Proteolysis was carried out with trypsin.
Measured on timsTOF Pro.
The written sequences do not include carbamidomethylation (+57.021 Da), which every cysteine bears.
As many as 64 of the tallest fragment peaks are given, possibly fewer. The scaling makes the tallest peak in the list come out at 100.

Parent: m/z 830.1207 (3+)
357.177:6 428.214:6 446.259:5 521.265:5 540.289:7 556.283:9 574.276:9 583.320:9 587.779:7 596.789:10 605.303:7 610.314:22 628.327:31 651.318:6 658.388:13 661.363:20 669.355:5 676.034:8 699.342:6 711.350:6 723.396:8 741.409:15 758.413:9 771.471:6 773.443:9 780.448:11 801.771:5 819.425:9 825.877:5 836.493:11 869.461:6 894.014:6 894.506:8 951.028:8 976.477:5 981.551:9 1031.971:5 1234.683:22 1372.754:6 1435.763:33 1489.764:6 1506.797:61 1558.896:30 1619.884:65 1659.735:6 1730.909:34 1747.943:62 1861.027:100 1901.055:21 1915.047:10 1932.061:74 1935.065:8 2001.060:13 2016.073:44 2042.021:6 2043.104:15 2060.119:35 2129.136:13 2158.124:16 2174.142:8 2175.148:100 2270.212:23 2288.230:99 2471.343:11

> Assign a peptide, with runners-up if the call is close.
SIIDQALQLANSPSAHALGRNALK
Certainty: 99%
Alternatives: none close

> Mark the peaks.
658.39 y(6)+; 771.47 y(7)+ +L; 1234.68 y(12)+; 661.36 y(13)++ +S; 1435.76 y(14)+ +N; 1506.80 y(15)+ +A; 1619.88 y(16)+ +L; 1747.94 y(17)+ +Q; 1861.03 y(18)+ +L; 1932.06 y(19)+ +A; 2060.12 y(20)+ +Q; 2175.15 y(21)+ +D; 2288.23 y(22)+ +I; 628.33 b(6)+; 741.41 b(7)+ +L; 869.46 b(8)+ +Q; 2158.12 b(21)+; 1489.76 y(15)-NH3+; 1730.91 y(17)-NH3+; 1915.05 y(19)-NH3+; 2043.10 y(20)-NH3+; 2270.21 y(22)-H2O+; 610.31 b(6)-H2O+; 723.40 b(7)-H2O+; 357.18 int(IDQ)

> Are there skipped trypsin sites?
No cut occurred after R20, so the count is 1.

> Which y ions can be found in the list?
y6, y7, y12, y13, y14, y15, y16, y17, y18, y19, y20, y21 and y22.

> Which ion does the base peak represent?
mz=2175.148; ion=y(21)+; description=the last 21 residues (DQALQLANSPSAHALGRNALK), charge 1+

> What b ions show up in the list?
b6, b7, b8 and b21.